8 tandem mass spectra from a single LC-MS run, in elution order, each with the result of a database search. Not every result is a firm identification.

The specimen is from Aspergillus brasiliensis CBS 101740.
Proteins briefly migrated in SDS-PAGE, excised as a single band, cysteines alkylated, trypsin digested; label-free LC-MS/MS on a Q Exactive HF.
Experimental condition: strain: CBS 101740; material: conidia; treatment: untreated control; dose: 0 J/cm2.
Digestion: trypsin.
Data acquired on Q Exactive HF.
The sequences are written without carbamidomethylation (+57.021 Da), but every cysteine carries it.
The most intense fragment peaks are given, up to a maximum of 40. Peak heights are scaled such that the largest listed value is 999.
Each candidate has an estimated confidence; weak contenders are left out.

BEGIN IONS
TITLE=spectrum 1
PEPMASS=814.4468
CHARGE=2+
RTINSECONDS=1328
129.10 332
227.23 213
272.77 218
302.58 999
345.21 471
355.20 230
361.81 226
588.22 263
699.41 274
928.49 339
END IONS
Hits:
1) KAVSAVAWDPEKPTK as its M+1 isotope | 0.60
2) something else | 0.40
Observed mass: 1626.879 Da (M+1 peak)
Interpreted peaks:
- 129.10: y1-H2O
- 345.21: y3
- 355.20: internal PEK
- 699.41: y6
- 928.49: b9

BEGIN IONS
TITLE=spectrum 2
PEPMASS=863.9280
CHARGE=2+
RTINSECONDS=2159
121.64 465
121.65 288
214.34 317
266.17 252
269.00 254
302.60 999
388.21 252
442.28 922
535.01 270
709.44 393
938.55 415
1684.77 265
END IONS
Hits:
1) ANEESGAEGTAPAVPLGR as its M+1 isotope | 0.60
2) something else | 0.40
Observed mass: 1725.841 Da (M+1 peak)
Interpreted peaks:
- 442.28: y4
- 709.44: y7
- 938.55: y10

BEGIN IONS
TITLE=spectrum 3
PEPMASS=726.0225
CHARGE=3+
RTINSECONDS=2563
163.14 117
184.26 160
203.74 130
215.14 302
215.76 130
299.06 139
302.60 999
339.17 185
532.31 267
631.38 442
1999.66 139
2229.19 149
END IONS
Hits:
1) ELNAFHM[+15.9949]TENNNIVINSAK as its M+1 isotope | 0.55
2) something else | 0.45
Observed mass: 2175.046 Da (M+1 peak)
Interpreted peaks:
- 215.14: a2
- 339.17: b3-H2O
- 532.31: y5
- 631.38: y6

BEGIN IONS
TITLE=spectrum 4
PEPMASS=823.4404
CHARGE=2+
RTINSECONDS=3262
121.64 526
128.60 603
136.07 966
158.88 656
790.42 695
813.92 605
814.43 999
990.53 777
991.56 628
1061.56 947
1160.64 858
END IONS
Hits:
1) QAADVVASLKGDIAMR as its M+1 isotope | 0.90
Mods: none
Source protein: Plasma membrane ATPase (ASPBRDRAFT_131155, A0A1L9UCL1)
Observed mass: 1644.866 Da (M+1 peak)
Interpreted peaks:
- 790.42: y7
- 813.92: precursor-H2O++
- 814.43: precursor-NH3++
- 990.53: y9
- 1061.56: y10
- 1160.64: y11

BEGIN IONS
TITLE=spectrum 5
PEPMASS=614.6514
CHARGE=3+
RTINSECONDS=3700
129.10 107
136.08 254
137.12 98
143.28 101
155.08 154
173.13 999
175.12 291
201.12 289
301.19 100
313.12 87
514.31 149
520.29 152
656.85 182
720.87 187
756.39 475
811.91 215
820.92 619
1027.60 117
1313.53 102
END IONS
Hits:
1) SIEAQCLGFEVYLRR as its M+1 isotope | 0.90
Mods: only the fixed ones
Source protein: Uncharacterized protein (ASPBRDRAFT_147034, A0A1L9UST2)
Observed mass: 1840.932 Da (M+1 peak)
Interpreted peaks:
- 136.08: Y immonium
- 173.13: a2
- 175.12: y1
- 201.12: b2
- 520.29: y8++
- 656.85: y10++
- 720.87: y11++
- 756.39: y12++
- 811.91: y13-H2O++
- 820.92: y13++

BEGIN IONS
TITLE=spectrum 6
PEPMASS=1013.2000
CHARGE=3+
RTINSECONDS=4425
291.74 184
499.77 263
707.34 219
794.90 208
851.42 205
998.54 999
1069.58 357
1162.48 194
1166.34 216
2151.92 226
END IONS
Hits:
1) TIPSQRPADLQAAYDLNLAPPQVSFPAR as its M+1 isotope | 0.45
2) TIPSQRPADLQAAYDLN[+0.9840]LAPPQVSFPAR | 0.05
3) something else | 0.50
The extra dalton could be deamidation or an isotope peak.
Observed mass: 3036.578 Da (M+1 peak)
Interpreted peaks, assuming the first:
- 499.77: y9++
- 998.54: y9
- 1069.58: y10

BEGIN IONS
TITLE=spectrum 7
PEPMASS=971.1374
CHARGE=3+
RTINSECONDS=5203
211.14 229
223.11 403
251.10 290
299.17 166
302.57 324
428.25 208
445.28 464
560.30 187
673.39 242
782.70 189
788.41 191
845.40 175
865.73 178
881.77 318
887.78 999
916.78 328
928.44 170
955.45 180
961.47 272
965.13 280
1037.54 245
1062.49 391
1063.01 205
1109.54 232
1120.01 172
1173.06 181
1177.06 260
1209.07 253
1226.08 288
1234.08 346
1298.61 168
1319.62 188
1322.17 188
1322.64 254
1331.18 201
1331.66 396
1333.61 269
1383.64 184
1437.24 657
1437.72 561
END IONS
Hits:
1) YSPIVQELRDELLWEVDDLDQAVK and a calcium ion in place of two protons (+37.947 Da), position not fixed by the fragments | 0.40
2) something else | 0.60
Observed mass: 2910.390 Da
Interpreted peaks:
- 223.11: a2
- 251.10: b2
- 428.25: y4-NH3
- 445.28: y4
- 560.30: b5
- 673.39: y6
- 788.41: y7
- 916.78: y23+++
- 955.45: b15++
- 965.13: precursor-H2O+++
- 1062.49: b17++
- 1120.01: b18++
- 1226.08: y20++
- 1234.08: b20++
- 1322.17: y22-H2O++
- 1322.64: y22-NH3++
- 1333.61: b22++

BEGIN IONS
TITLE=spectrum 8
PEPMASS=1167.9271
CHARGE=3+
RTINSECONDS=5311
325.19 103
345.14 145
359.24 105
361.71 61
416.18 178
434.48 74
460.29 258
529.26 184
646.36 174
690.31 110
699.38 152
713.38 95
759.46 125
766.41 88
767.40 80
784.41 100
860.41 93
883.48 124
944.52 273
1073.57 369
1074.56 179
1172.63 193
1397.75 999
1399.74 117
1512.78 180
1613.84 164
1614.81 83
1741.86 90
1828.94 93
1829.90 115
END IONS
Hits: unassigned
Observed mass: 3500.759 Da